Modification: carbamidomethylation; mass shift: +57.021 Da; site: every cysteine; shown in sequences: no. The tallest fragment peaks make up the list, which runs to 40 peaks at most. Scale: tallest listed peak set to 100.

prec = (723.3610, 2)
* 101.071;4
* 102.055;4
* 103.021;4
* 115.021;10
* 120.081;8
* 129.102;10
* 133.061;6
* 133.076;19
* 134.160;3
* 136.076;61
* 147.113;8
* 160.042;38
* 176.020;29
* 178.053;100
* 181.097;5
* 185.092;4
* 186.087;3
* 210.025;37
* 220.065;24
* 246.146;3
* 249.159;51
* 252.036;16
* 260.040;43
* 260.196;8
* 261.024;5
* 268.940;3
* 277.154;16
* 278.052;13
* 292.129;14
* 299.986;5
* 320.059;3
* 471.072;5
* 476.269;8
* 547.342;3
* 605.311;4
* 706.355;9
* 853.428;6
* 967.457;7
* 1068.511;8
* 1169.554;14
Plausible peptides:
1. LYTTNFTESELK (prob. 99%)
PTMs: none | Elemental formula: C65H100N14O23 | Calculated mass: 1444.7086 Da | Bonds covered: 9 of 11 | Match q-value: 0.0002 | Measured neutral mass: 1444.707 Da | Residues the ladder does not order: L1-Y2, S9-E10
Peak identities: 136.076 is immonium Y | 249.159 is a2 | 277.154 is b2 | 1169.554 is y10 | 129.102 is y1-H2O | 706.355 is y6 | 476.269 is y4 | 1068.511 is y9 | 120.081 is immonium F | 260.196 is y2 | 147.113 is y1 | 967.457 is y8 | 853.428 is y7 | 102.055 is immonium E | 605.311 is y5

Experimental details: Proteolysis was carried out with trypsin. These spectra were measured on Orbitrap Fusion. Fragments with a clear isotope pattern were recalculated as singly charged ions.